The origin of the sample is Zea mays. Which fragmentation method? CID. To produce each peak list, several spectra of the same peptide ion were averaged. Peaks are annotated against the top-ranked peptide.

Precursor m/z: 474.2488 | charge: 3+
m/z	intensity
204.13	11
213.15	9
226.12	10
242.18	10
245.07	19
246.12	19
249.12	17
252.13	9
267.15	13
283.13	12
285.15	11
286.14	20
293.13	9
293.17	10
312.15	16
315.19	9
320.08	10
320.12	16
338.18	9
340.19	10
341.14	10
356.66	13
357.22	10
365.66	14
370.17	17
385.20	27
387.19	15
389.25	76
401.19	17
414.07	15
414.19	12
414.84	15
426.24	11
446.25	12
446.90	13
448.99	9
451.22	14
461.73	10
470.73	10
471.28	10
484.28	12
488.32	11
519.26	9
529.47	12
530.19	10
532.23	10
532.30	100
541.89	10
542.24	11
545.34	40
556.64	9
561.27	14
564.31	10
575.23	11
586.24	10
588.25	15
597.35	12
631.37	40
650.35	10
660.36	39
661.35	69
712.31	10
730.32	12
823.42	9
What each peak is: [(532.30, "y_6"), (631.37, "y_7 +V"), (245.07, "b_2 +ED"), (530.19, "b_5 +IDG")]
Interpretation: EDIDGFLVGGASLK
Confidence: 90%
Chemical formula: C63H101N15O22 | Cleavages seen: 4 of 13 | Order not shown by the fragments: E1-D2, I3-G5, F6-L7, G9-K14